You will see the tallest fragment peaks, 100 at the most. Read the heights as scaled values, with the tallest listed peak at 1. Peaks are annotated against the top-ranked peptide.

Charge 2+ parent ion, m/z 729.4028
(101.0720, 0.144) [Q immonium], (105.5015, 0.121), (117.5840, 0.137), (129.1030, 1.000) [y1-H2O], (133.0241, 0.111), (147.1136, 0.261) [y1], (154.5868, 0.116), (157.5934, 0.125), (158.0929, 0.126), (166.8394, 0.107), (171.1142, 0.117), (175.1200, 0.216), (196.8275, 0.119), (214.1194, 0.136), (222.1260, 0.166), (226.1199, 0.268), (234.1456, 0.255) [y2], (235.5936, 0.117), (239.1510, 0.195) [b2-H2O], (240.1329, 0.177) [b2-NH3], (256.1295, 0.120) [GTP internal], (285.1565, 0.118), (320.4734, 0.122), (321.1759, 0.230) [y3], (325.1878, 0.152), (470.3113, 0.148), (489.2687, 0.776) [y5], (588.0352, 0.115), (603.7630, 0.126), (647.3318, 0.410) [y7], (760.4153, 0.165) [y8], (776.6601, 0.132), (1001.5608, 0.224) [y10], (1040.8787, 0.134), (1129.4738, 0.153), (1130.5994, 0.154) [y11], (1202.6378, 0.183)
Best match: KQAEIQLGTPASSK, 99%
Mods: none
Monoisotopic mass: 1456.7886 Da
Error: +1.7 ppm
Matched intensity: 55%

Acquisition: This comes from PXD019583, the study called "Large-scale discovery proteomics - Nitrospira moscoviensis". Derived from Nitrospira moscoviensis. The sample: strain: M-1; genome: NZ_CP011801.1; material: cells; medium: NOB mineral salts medium with nitrite; setting: membrane bioreactor, steady state; extract: membrane protein fraction (DDM solubilised). The peptides come from proteins digested with trypsin. MS used: Q Exactive.